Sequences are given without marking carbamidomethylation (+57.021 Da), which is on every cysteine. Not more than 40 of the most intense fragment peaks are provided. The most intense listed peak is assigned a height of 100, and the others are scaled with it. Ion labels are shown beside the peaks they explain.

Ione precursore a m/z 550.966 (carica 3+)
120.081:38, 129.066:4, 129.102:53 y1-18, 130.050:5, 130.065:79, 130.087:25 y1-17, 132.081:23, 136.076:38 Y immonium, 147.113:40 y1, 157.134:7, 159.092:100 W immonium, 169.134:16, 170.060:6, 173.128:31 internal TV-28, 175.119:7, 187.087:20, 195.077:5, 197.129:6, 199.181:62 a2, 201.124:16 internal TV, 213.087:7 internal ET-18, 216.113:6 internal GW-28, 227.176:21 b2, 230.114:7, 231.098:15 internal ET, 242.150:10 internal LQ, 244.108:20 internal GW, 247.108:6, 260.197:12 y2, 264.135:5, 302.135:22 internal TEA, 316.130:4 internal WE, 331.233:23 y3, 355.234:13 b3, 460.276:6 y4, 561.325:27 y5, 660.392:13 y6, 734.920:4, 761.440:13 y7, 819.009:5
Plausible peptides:
1. LLQYGWETVTEALK, 99%
Molecular formula: C77H119N17O23
Calculated monoisotopic mass: 1649.8665 Da
Explained intensity: 70%
Backbone bonds with an ion: 9 of 13
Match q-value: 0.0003
Source protein: Ketol-acid reductoisomerase (NADP(+)) (ilvC, A0ABR9Z3U1)
Protein's organism: Vibrio anguillarum
Measured neutral mass: 1649.876 Da

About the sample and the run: In terms of species, the sample is from Vibrio anguillarum. Digestion of the proteins employed trypsin. Acquired on Q Exactive with HCD.